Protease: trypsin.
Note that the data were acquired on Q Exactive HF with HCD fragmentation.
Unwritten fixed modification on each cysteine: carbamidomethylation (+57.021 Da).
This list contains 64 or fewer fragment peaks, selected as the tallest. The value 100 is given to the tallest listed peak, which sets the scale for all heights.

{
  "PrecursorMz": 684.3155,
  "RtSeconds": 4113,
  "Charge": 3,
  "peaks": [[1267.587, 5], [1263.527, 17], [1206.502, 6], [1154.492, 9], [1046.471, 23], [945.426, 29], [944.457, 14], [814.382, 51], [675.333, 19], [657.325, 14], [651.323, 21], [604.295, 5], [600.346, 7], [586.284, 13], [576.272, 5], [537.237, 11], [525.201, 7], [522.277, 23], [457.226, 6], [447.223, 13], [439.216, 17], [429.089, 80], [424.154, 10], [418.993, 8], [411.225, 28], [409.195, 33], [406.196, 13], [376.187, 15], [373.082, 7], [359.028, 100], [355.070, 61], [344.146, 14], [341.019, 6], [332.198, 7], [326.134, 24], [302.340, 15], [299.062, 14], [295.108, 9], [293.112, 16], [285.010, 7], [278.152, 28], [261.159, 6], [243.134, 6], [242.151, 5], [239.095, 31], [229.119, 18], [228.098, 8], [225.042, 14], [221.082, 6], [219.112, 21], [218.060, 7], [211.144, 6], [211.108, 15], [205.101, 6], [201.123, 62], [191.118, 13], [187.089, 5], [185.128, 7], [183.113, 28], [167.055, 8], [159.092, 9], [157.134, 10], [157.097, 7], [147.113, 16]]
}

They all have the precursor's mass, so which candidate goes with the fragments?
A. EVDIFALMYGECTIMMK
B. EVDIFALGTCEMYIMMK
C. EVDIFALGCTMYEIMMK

It's C: EVDIFALGCTMYEIMMK.

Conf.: almost certain, 99%
Matched peaks:
- 147.11: y1+
- 278.15: y2+
- 409.20: y3+
- 205.10: y3++
- 522.28: y4+
- 651.32: y5+
- 814.38: y6+
- 945.43: y7+
- 1046.47: y8+
- 1206.50: y9+
- 1263.53: y10+
- 229.12: b2+
- 344.15: b3+
- 457.23: b4+
- 604.30: b5+
- 675.33: b6+
- 211.11: b2-H2O+
- 326.13: b3-H2O+
- 439.22: b4-H2O+
- 586.28: b5-H2O+
- 657.33: b6-H2O+
- 201.12: a2+
- 157.13: AL-CO internal
- 185.13: AL internal
- 191.12: FA-CO internal
- 218.06: GC internal
- 219.11: FA internal
- 242.15: ALG internal
- 243.13: EI internal
- 261.16: IF internal
- 293.11: YE internal
- 332.20: IFA internal
- 376.19: DIF internal
- 406.20: YEI internal
- 424.15: MYE internal
- 447.22: DIFA internal
- 525.20: TMYE internal
- 537.24: MYEI internal